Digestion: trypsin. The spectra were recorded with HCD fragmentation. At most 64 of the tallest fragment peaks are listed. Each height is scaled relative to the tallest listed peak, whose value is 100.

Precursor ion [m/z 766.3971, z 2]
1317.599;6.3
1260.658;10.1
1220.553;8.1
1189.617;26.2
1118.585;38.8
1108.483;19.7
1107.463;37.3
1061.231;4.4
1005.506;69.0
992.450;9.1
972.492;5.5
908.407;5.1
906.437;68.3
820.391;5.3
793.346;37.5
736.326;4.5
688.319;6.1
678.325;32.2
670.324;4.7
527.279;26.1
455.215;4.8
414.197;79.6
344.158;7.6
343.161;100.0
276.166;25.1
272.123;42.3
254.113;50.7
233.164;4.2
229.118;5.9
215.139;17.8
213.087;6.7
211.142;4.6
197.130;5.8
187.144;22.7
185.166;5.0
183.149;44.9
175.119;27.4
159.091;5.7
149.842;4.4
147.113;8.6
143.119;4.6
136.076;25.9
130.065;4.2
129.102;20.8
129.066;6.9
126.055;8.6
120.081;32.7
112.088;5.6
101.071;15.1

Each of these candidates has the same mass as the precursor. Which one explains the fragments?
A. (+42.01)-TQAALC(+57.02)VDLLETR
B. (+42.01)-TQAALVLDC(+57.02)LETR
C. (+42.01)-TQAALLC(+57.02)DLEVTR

Pick B, (+42.01)-TQAALVLDC(+57.02)LETR. b and y ions that find a matching peak: 10 for A, 13 for B and 10 for C.

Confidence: high, 99%
Assignments: 101.07 imm(Q), 112.09 imm(R-NH3), 175.12 y1, 229.12 internal LD, 254.11 b2-H2O, 272.12 b2, 276.17 y2, 343.16 b3, 414.20 b4, 527.28 b5, 678.33 y5, 793.35 y6, 906.44 y7, 1005.51 y8, 1118.59 y9, 1189.62 y10, 1260.66 y11